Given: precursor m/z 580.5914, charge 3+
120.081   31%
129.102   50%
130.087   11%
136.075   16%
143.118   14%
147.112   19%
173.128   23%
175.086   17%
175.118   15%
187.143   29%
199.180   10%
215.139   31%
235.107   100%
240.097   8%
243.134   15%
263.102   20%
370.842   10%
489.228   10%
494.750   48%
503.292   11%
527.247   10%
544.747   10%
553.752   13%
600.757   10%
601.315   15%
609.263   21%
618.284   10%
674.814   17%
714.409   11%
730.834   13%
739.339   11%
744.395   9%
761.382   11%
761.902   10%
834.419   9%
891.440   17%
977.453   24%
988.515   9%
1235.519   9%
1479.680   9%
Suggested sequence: DFELEESEEEKAER
Est. probability: 0.99
PTMs: none
Chemical formula: C72H110N18O32
Cleavages seen: 8 of 13
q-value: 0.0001
Source protein: Histidine kinase/HSP90-like ATPase domain-containing protein (ASPBRDRAFT_131464, A0A1L9UCE4)
Organism: Aspergillus brasiliensis
Precursor neutral mass: 1738.752 Da
Peak identities: immonium F at 120.081; y1 at 175.118; internal EL-28 at 215.139; a2 at 235.107; internal EL at 243.134; b2 at 263.102; y8^2 at 489.228; y4 at 503.292; y9-18^2 at 544.747; y9^2 at 553.752; y10-18^2 at 609.263; y11^2 at 674.814; y12-17^2 at 730.834; y12^2 at 739.339; y6 at 761.382; y8 at 977.453; y10 at 1235.519

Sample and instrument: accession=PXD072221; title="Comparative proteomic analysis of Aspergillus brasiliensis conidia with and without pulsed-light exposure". The analysed material came from Aspergillus brasiliensis CBS 101740. The sample: strain: CBS 101740; material: conidia; treatment: untreated control; dose: 0 J/cm2. Proteolysis: trypsin. Tandem mass spectra were obtained on Q Exactive HF.